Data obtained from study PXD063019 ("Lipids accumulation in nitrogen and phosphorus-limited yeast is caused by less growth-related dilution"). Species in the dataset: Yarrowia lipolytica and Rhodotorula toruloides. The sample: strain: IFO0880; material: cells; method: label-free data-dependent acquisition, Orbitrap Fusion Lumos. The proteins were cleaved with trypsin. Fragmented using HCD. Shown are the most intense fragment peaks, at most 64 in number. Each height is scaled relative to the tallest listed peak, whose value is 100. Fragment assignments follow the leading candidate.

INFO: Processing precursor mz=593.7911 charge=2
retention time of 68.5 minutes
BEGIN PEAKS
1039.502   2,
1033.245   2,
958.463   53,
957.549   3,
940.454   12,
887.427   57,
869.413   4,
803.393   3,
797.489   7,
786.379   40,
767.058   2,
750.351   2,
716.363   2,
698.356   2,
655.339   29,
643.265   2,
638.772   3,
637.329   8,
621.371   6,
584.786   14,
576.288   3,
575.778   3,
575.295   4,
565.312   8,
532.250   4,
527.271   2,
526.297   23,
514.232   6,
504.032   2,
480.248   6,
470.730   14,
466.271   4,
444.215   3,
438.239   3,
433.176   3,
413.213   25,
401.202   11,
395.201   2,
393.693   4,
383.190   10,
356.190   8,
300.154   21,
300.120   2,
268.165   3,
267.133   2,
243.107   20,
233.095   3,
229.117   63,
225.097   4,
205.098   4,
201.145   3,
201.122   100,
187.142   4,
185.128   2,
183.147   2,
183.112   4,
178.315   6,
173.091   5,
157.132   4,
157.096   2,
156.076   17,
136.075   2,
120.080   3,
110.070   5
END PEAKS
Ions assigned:
- imm H, 110.070
- y1, 156.076
- int. LA-CO, 157.132
- int. AT, 173.091
- int. LA, 185.128
- a2, 201.122
- int. TM-CO, 205.098
- y2-H2O, 225.097
- b2, 229.117
- int. TM, 233.095
- y2, 243.107
- b3, 300.154
- y3, 356.190
- b4-H2O, 383.190
- y7^2+, 393.693
- y4-H2O, 395.201
- b4, 401.202
- y4, 413.213
- int. ATME, 433.176
- y8^2+, 444.215
- y9-H2O^2+, 470.730
- b5-H2O, 514.232
- y5, 526.297
- y10-H2O^2+, 527.271
- precursor-H2O^2+, 584.786
- y6-H2O, 637.329
- y6, 655.339
- y7, 786.379
- y8-H2O, 869.413
- y8, 887.427
- y9-H2O, 940.454
- y9, 958.463
Candidate peptides:
  DLATMELGLSH 0.99
PTMs: none
Molecular formula: C50H83N13O18S
Theoretical neutral mass: 1185.5700 Da
Backbone bonds with an ion: 9 of 10
Neutral mass: 1185.568 Da
Peptide ends: one end was not made by the enzyme
Order not fixed by the main ion series: D1-L2